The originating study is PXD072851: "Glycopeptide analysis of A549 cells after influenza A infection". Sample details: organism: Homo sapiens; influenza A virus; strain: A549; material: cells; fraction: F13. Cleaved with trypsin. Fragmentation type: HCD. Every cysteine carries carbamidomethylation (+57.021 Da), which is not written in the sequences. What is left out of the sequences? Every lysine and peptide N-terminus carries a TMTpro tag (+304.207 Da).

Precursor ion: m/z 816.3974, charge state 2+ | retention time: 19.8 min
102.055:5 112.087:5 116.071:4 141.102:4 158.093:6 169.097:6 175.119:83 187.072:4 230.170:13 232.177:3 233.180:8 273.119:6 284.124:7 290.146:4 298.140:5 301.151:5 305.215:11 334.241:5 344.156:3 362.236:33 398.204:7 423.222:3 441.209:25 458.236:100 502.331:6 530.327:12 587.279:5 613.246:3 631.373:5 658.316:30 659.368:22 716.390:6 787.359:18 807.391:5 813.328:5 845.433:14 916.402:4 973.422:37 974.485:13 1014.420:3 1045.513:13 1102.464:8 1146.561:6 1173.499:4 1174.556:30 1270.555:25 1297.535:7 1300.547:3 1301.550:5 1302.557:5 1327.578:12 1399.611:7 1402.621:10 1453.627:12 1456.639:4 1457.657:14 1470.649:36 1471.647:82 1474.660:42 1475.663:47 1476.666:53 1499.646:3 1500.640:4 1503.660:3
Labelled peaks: imm(E) (102.055), imm(R-NH3) (112.087), internal PA-CO (141.102), y1-NH3 (158.093), internal PA (169.097), y1 (175.119), internal EG (187.072), y2-NH3 (273.119), internal PAD (284.124), y2 (290.146), internal PAE (298.140), whole tag (305.215), a1 (334.241), y3-NH3 (344.156), b1 (362.236), y4-NH3 (441.209), y4 (458.236), a3 (502.331), b3 (530.327), y5 (587.279), internal PAEGEE (613.246), a4 (631.373), y6 (658.316), b4 (659.368), b5 (716.390), y7 (787.359), parent-H2O++ (807.391), b6 (845.433), y8 (916.402), y9 (973.422), b8 (1045.513), y10 (1102.464), a9 (1146.561), y11 (1173.499), b9 (1174.556), y12 (1270.555)
Peptide: GPAEGEEAEPADR
Conf.: very high
Other candidates: -
PTMs: only the fixed ones
Intensity explained: 58%
Backbone bonds with an ion: 11 of 12
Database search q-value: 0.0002
Source protein: Protein phosphatase 1 regulatory subunit 12C (PPP1R12C, Q9BZL4)
Protein positions: 634-646
Neutral mass: 1630.780 Da
Order not fixed by the main ion series: P10-A11